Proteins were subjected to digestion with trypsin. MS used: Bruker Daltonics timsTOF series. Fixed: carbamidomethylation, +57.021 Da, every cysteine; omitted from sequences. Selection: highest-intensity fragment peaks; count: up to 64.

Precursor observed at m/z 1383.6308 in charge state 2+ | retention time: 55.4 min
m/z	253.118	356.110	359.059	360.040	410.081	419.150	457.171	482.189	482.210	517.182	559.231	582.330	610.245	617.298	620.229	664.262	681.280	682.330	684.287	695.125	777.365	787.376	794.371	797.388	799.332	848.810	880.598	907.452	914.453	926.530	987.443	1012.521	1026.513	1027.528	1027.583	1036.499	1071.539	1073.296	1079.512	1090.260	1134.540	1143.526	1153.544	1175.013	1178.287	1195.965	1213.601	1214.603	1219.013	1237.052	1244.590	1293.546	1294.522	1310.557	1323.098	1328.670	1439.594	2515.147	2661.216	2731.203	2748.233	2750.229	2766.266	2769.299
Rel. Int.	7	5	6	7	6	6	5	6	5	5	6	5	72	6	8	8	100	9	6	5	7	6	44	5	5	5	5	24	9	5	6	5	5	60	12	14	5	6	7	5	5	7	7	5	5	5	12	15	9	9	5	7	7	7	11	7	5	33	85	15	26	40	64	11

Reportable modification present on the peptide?
None.

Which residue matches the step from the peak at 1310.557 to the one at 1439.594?
For a gap of 129.037, the match is glutamate (E), with residue mass 129.043.

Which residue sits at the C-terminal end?
Residue: serine (S).

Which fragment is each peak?
y(2) +FS (253.118) | y(4) +DN (482.189) | y(5) +Q (610.245) | y(6) +A (681.280) | y(7) +L (794.371) | y(8) +L (907.452) | y(9) +E (1036.499) | y(11) +CN (1310.557) | y(12) +E (1439.594) | b(9) (914.453) | b(10) +I (1027.528) | b(11) +W (1213.601) | b(23) (2661.216) | y(6)-NH3 (664.262) | y(11)-NH3 (1293.546) | prec (2766.266) | b(11) iso1 (1214.603)

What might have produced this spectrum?
LLSPSTADEIWNECNELLAQDNFS
Match confidence: 0.99

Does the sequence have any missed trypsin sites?
None were missed.

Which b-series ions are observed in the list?
b9, b10, b11 and b23.

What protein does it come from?
Uronate isomerase (uxaC, Q8XAI7, Escherichia coli), residues 118 to 141.